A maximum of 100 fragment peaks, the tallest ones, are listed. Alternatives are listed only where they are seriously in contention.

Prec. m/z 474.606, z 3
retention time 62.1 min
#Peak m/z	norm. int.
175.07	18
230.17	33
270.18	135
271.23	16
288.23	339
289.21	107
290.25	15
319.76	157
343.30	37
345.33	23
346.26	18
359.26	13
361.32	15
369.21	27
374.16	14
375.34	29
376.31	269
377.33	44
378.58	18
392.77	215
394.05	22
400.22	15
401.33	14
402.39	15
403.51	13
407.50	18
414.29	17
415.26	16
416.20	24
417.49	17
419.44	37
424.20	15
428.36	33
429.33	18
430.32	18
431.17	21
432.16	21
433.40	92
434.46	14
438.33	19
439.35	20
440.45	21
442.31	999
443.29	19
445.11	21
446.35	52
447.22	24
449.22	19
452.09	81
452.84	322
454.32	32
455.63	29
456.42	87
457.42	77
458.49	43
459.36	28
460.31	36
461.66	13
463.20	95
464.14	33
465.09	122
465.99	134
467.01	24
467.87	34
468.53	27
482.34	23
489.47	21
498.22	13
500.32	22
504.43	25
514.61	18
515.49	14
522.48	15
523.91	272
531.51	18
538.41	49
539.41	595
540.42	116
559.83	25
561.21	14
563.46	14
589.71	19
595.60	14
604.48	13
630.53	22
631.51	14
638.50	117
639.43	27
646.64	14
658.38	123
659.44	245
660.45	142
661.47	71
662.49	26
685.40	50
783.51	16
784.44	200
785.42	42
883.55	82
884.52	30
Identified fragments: 376.31 -> y1 +K(tmt), 539.41 -> y2 +Y, 270.18 -> y2^2, 638.50 -> y3 +V, 319.76 -> y3^2, 345.33 -> b1 +(tmt)-D, 685.40 -> b4 +QPD, 343.30 -> b4^2, 784.44 -> b5 +V, 392.77 -> b5^2, 883.55 -> b6 +V, 442.31 -> b6^2, 523.91 -> b7^2 +Y, 433.40 -> b6-H2O^2, 377.33 -> y1+i, 540.42 -> y2+i, 639.43 -> y3+i, 785.42 -> b5+i, 884.52 -> b6+i
Best match: (tmt)-DQPDVVYK(tmt)
Confidence: 99%
PTMs: a TMT 6/10/11-plex tag on the N-terminus and a TMT 6/10/11-plex tag on K8; Elemental formula: C59[13C]8H106N12[15N]2O19; Theoretical neutral mass: 1420.7968 Da; Explained intensity: 51%; Backbone bonds with an ion: 5 of 7; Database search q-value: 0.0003; Organism: Synechococcus elongatus; Measured neutral mass: 1420.796 Da; Order taken from the database: Q2-D4

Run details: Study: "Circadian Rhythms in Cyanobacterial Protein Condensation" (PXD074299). Species of origin: Synechococcus elongatus PCC 7942 = FACHB-805. The sample: strain: PCC 7942; time: dawn; extract: insoluble pellet fraction. Protease used: trypsin. MS/MS on Orbitrap Fusion Lumos, fragmentation by CID. Fragments were measured at unit resolution, so match them within 0.5 m/z.